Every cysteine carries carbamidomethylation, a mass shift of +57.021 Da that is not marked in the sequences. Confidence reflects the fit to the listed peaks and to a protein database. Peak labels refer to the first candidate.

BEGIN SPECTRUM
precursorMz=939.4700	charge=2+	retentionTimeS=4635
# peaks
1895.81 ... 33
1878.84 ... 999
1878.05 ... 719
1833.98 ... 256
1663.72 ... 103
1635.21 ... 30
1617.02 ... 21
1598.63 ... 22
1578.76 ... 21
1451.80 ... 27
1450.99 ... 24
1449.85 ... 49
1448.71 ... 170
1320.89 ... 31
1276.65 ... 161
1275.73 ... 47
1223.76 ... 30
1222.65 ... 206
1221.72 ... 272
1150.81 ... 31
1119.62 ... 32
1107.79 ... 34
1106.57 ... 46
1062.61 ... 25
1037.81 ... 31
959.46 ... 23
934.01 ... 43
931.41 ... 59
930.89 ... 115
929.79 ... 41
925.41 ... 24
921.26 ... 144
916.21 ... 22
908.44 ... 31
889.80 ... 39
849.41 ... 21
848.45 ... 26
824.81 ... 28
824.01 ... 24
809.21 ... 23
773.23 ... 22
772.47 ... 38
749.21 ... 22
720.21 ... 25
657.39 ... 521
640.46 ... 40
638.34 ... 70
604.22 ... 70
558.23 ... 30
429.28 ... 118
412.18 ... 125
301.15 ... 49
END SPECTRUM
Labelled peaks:
ion	m/z
y3 +GPK	301.15
y4 +Q	429.28
y5 +E	558.23
y6 +V	657.39
y7 +D	772.47
y10 +VTF	1119.62
y11 +R	1275.73
y11 2+	638.34
y15	1663.72
b9	959.46
b10 +F	1106.57
b11 +D	1221.72
b12 +V	1320.89
y4-NH3	412.18
y6-NH3	640.46
b11 isotope	1222.65
First choice: TLSEGDRVTFDVEQGPK - 99%
Formula: C80H128N22O30
Precursor error: +4.7 ppm
Backbone bonds with an ion: 9 of 16
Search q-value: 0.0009

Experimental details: The sample originates from Desulfonema magnum str. Montpellier. The sample: material: cells; medium: 4-hydroxybenzoate; extract: whole-cell lysate, in-solution tryptic digest (shotgun). The digest was prepared with trypsin. Data were collected on Bruker Daltonics amaZon series. Fragment m/z values are accurate only to about 0.5.